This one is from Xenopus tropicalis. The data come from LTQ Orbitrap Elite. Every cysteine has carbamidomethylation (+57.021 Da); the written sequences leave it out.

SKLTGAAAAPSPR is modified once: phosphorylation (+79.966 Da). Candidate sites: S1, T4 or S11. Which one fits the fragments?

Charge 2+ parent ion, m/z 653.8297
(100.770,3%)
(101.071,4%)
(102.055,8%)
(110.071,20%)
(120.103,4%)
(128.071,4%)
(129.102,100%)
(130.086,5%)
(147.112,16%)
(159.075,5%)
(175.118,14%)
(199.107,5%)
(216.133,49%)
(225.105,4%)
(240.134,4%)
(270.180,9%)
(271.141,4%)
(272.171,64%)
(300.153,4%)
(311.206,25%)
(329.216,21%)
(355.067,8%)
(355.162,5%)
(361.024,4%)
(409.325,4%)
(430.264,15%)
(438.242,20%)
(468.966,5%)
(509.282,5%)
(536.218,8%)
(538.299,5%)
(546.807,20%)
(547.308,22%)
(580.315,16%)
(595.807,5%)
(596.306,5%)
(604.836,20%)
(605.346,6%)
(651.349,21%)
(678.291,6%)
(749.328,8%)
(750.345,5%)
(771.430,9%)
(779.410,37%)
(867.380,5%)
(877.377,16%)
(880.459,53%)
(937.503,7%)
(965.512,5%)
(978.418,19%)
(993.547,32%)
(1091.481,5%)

A fit to b4 at 430.264, b9 at 771.430 and y9 at 877.377 is obtained with S11 and not with T4. Putting the modification on S11 matches b2 at 216.133, b3 at 329.216 and y10 at 978.418; putting it on S1 does not. Answer: S11 (SKLTGAAAAPS[+79.9663]PR).

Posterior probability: 99%
Fragment annotation: 175.12: y1, 272.17: y2, 536.22: y4, 678.29: y6, 749.33: y7, 877.38: y9, 978.42: y10, 216.13: b2, 329.22: b3, 430.26: b4, 771.43: b9, 438.24: y4-H3PO4, 509.28: y5-H3PO4, 580.32: y6-H3PO4, 651.35: y7-H3PO4, 779.41: y9-H3PO4, 880.46: y10-H3PO4, 993.55: y11-H3PO4, 199.11: b2-NH3, 311.21: b3-H2O, 937.50: b11-H3PO4, 604.84: precursor-H3PO4++, 159.08: int(TG), 240.13: int(AAP), 271.14: int(GAAA), 605.35: precursor-H3PO4++ isotope